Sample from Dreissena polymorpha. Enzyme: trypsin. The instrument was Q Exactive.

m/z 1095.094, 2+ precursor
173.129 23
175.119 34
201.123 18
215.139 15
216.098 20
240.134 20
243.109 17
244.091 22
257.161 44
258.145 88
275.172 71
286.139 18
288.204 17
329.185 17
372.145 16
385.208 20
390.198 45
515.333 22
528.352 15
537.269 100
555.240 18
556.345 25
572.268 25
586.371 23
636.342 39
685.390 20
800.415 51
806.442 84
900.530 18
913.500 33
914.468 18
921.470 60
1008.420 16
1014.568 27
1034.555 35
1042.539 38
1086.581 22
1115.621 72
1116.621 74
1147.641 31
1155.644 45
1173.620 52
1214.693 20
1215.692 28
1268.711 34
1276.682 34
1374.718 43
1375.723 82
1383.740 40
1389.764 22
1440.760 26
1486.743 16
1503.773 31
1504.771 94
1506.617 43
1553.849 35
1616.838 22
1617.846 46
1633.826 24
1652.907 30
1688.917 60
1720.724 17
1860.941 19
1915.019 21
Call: KLGGTVEDIELIDGLVFDQK [99%]
Calculated monoisotopic mass: 2188.1627 Da | Matched intensity: 54% | Neutral mass: 2188.173 Da
Labelled peaks:
m/z 537.27: y4
m/z 258.15: y2-NH3
m/z 806.44: y7
m/z 275.17: y2
m/z 921.47: y8
m/z 800.42: b8
m/z 390.20: y3
m/z 257.16: y2-H2O
m/z 1383.74: b13
m/z 636.34: y5
m/z 1042.54: b10
m/z 1034.56: y9
m/z 1553.85: b15
m/z 1276.68: y11
m/z 1268.71: b12
m/z 913.50: b9
m/z 1147.64: y10
m/z 1652.91: b16
m/z 1440.76: b14
m/z 556.35: b6
m/z 1633.83: y14
m/z 173.13: int(TV-CO)
m/z 1086.58: precursor-NH3^2
m/z 244.09: int(DQ)
m/z 1389.76: y12
m/z 1915.02: b18
m/z 385.21: int(DGLV)
m/z 685.39: b7
m/z 216.10: int(GGT)
m/z 286.14: int(IDG)
m/z 201.12: int(TV)
m/z 329.19: int(LGGT)
m/z 528.35: a6